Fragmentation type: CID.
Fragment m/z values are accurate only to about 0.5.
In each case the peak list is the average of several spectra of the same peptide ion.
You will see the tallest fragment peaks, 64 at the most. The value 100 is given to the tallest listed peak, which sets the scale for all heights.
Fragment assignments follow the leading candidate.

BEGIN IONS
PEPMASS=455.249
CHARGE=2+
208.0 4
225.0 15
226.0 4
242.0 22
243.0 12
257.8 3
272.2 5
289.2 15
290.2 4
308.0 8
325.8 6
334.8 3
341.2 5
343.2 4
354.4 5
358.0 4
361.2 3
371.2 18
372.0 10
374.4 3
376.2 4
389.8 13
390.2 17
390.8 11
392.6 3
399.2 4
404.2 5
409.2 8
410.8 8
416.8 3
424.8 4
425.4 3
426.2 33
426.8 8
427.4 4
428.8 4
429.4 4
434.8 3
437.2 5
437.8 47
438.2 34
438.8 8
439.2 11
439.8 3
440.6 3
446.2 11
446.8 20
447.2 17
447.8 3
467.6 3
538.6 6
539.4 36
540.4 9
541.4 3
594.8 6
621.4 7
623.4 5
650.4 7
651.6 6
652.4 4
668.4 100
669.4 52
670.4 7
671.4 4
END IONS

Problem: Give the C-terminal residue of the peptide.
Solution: Arginine (R)

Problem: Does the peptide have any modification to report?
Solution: Nope.

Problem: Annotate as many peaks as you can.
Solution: 289.2 y2, 426.2 y3, 539.4 y4, 668.4 y5, 371.2 b3, 621.4 b5, 272.2 y2-NH3, 409.2 y3-NH3, 650.4 y5-H2O, 343.2 a3, 446.2 precursor-H2O 2+, 540.4 y4 M+1, 669.4 y5 M+1

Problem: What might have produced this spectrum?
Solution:
1) LQELHNR | 98%

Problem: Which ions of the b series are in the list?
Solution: b3 and b5.